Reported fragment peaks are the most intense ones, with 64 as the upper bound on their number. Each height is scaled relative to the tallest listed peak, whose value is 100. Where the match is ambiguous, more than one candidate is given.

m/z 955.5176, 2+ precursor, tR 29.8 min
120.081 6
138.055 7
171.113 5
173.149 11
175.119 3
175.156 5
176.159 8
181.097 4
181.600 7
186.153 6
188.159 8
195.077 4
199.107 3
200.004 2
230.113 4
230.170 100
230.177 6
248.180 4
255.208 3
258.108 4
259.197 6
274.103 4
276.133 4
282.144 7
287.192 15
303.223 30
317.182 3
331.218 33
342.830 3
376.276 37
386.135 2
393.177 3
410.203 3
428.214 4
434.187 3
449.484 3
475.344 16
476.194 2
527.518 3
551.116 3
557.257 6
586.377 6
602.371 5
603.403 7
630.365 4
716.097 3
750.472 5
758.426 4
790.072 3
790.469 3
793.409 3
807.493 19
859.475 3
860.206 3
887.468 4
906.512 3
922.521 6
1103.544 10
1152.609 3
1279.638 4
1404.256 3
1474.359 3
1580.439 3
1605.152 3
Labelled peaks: cleaved tag 230.170; y1 376.276; b1 331.218; a1 303.223; y5 807.493; y2 475.344; b8 1103.544; y3 603.403; y3-17 586.377; y6 922.521; imm. F 120.081; internal PTTQE 557.257; y4 750.472; a4 602.371; b6 887.468; internal PTTQ 428.214; b5 758.426; internal TDG 274.103; b4 630.365; y8 1152.609; a6 859.475; y5-17 790.469
Ranking:
1) [TMT6plex]-TPTTQETDGFQVK[TMT6plex], confident, 99%
Formula: C78[13C]8H138N18[15N]2O28; Calculated mass: 1909.0199 Da; Error: +0.4 ppm; Matched intensity: 63%; Cleavages seen: 10 of 12; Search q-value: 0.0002; Observed mass: 1909.021 Da; Residues the ladder does not order: P2-T4

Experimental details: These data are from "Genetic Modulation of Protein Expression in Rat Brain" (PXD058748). The sample under study is from Rattus norvegicus. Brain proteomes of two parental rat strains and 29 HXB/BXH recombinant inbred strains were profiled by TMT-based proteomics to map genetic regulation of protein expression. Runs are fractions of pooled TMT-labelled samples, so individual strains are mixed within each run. The sample: material: whole brain. The proteins underwent trypsin digestion. Recorded with HCD fragmentation (instrument: Orbitrap Fusion).